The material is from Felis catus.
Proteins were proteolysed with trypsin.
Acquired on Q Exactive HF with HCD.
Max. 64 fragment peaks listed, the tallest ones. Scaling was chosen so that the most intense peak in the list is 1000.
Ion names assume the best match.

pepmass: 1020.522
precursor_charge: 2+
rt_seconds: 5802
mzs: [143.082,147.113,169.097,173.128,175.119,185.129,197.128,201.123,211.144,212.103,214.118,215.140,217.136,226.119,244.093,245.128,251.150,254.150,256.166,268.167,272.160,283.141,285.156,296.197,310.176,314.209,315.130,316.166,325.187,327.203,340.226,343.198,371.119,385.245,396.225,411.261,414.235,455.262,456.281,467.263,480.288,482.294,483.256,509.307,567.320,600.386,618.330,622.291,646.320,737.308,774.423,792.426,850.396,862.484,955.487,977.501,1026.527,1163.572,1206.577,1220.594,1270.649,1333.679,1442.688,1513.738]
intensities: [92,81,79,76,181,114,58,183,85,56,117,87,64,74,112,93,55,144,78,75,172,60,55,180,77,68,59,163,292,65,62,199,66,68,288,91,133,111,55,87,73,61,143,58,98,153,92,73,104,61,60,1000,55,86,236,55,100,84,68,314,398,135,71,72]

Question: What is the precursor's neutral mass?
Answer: Using (m/z − 1.00728) × 2, the mass is 2039.029 Da.

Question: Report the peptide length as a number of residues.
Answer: 21 residues.

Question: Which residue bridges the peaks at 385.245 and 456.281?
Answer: The two peaks differ by 71.036; this matches alanine (A), residue mass 71.037.

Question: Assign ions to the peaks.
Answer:
147.113: y1
310.176: y2
480.288: y4
567.320: y5
792.426: y8
955.487: y9
1026.527: y10
1270.649: y12
1442.688: y14
1513.738: y15
201.123: b2
314.209: b3
385.245: b4
456.281: b5
774.423: y8-18
296.197: b3-18
509.307: b6-18
173.128: a2
214.118: int. AAA
226.119: int. PGA
244.093: int. AGD
254.150: int. SLA-18
256.166: int. LAA
272.160: int. SLA
285.156: int. AAAA
315.130: int. AAGD
316.166: int. PFA
327.203: int. LAAA
343.198: int. SLAA
483.256: int. PGASGL

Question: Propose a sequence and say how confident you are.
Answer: LSLAAAAGDPFAYPGASGLYK
Est. probability: 0.99

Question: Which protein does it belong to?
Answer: SRC kinase signaling inhibitor 1 (SRCIN1, A0ABI7YIY5), residues 578 to 598.

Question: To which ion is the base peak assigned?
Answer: Peak at m/z 792.426, assigned y8: the last 8 residues (PGASGLYK), charge 1+.

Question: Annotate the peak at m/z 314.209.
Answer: The ion b3 gives the peak at m/z 314.209; it corresponds to the first 3 residues (LSL), charge 1+.